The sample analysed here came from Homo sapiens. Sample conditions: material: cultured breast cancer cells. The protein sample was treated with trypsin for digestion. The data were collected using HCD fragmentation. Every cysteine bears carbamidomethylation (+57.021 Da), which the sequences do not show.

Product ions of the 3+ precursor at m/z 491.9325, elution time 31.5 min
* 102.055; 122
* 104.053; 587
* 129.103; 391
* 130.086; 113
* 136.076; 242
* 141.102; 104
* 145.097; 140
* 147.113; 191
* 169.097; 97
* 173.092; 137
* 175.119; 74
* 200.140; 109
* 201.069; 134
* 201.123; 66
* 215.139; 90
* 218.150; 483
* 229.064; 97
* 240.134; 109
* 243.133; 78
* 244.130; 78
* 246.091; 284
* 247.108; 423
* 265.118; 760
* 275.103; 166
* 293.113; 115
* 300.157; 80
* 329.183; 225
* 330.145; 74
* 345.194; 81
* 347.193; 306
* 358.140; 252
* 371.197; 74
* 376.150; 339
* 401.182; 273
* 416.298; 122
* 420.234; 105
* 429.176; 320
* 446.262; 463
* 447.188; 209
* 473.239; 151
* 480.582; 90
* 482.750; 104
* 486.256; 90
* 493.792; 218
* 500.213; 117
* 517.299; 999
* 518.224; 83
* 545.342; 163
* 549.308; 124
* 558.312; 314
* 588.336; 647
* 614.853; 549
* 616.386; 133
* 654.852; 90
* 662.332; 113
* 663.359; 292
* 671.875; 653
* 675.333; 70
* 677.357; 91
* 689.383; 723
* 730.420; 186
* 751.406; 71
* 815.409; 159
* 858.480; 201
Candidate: MNLEKQNAELRK
Conf.: high, 99%
Alternative assignments: none
Mods: none; Molecular formula: C61H108N20O20S; Matched intensity: 33%; Precursor neutral mass: 1472.776 Da
Fragment assignments:
| m/z | ion |
|---|---|
| 102.055 | imm. E |
| 104.053 | imm. M |
| 129.103 | y1-H2O |
| 130.086 | y1-NH3 |
| 147.113 | y1 |
| 200.140 | y3-NH3++ |
| 229.064 | b2-NH3 |
| 246.091 | b2 |
| 416.298 | y3 |
| 486.256 | precursor-NH3+++ |
| 493.792 | y8++ |
| 545.342 | y4 |
| 549.308 | y9-H2O++ |
| 558.312 | y9++ |
| 614.853 | y10++ |
| 663.359 | y11-NH3++ |
| 671.875 | y11++ |
| 730.420 | y6 |
| 858.480 | y7 |
Probably co-isolated: EYTAAVEAK (2+, m/z 491.25): y2 218.150, b2 293.113, y3 347.193, y4 446.262, y5 517.299, y6 588.336, y7 689.383